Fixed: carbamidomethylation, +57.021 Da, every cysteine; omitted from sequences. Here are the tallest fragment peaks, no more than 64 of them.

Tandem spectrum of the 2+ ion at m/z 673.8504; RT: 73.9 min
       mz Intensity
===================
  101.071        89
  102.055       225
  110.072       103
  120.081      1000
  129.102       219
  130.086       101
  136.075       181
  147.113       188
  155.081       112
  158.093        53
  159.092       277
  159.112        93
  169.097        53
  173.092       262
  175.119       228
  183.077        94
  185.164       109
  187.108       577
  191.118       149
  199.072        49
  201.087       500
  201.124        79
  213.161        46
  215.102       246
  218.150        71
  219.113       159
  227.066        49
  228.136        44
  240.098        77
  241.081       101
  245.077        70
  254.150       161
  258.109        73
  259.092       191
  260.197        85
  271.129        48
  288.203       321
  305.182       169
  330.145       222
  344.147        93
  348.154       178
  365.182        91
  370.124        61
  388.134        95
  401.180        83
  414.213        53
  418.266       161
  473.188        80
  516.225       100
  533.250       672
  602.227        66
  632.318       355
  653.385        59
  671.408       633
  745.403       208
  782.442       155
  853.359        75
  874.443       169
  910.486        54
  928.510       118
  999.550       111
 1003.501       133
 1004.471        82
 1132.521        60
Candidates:
* EAFAEQPGVLSAK [0.99]
Modified residues: none
Backbone bonds with an ion: 8 of 12
Stretches of unproven order: E1-A2, E5-Q6, P7-V9
Assigned peaks:
101.071 imm(Q)
102.055 a1
120.081 imm(F)
129.102 y1-H2O
130.086 y1-NH3
147.113 y1
155.081 PG internal
173.092 a2
183.077 b2-H2O
185.164 VL-CO internal
191.118 AF-CO internal
201.087 b2
201.124 y2-NH3
213.161 VL internal
218.150 y2
219.113 AF internal
240.098 EQ-H2O internal
254.150 PGV internal
258.109 EQ internal
305.182 y3
330.145 b3-H2O
348.154 b3
401.180 b4-H2O
418.266 y4
671.408 y7
782.442 y8-NH3
928.510 y9
999.550 y10
Looks chimeric with: DVEEEIVPTCR [z=2] - y1 175.119, b2 215.102, b3 344.147, b4 473.188, y4 533.250, b5 602.227, y5 632.318, y6 745.403, y7 874.443

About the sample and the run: The biological source of the sample is Glycine max. Sample details: material: leaf; setting: growth chamber, vermiculite; time: 28 days after planting. Proteins were subjected to digestion with trypsin. Spectra were acquired on Q Exactive HF.